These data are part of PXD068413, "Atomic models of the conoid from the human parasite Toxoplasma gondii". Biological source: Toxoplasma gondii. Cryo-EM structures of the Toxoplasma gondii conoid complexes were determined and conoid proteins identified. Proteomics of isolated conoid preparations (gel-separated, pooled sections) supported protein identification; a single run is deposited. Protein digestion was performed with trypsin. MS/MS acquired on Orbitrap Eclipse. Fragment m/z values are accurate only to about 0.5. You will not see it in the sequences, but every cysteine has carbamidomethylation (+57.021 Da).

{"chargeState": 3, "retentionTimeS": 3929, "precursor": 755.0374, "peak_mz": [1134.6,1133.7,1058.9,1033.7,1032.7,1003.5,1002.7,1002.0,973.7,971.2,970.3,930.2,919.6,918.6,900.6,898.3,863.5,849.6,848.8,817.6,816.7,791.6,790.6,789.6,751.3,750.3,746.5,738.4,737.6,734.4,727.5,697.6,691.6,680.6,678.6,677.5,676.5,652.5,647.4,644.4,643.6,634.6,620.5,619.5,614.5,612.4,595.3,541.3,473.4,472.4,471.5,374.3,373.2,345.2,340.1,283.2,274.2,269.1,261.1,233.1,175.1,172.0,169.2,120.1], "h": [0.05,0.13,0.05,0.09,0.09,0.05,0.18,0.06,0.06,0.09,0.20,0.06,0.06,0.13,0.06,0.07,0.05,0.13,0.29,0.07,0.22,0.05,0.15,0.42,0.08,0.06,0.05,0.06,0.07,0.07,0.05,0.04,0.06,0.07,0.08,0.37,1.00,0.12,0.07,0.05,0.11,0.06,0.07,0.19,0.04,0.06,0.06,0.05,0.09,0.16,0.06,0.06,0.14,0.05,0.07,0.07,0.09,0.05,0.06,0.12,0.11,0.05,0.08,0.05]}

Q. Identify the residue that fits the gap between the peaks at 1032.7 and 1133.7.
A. Taking the difference yields 101.0, in agreement with threonine (T), residue mass 101.0.

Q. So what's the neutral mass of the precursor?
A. 2262.090 Da, calculated as (m/z − 1.00728) × 3.

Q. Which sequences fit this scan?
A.
1. GNPANSASSGGTETNEIGFVVVR - very strong, 99%

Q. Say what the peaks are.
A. y1 175.1; y2 274.2; y3 373.2; y4 472.4; y5 619.5; y6 676.5; y7 789.6; y8 918.6; y9 1032.7; y10 1133.7; b2 172.0; b3 269.1; b4 340.1; b6 541.3; b7 612.4; b7-NH3 595.3; imm(F) 120.1; y5 isotope 620.5; y6 isotope 677.5; y7 isotope 790.6; y8 isotope 919.6; y10 isotope 1134.6

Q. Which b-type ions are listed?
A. b2, b3, b4, b6 and b7.

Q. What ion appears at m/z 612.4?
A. m/z 612.4 is labelled b7, which refers to the first 7 residues (GNPANSA), charge 1+.

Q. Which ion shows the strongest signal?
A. The peak at m/z 676.5 comes from y6, that is, the last 6 residues (GFVVVR), charge 1+.

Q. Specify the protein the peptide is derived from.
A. Small nuclear ribonucleoprotein G (TGME49_314790, A0A125YU70), residues 55 to 77.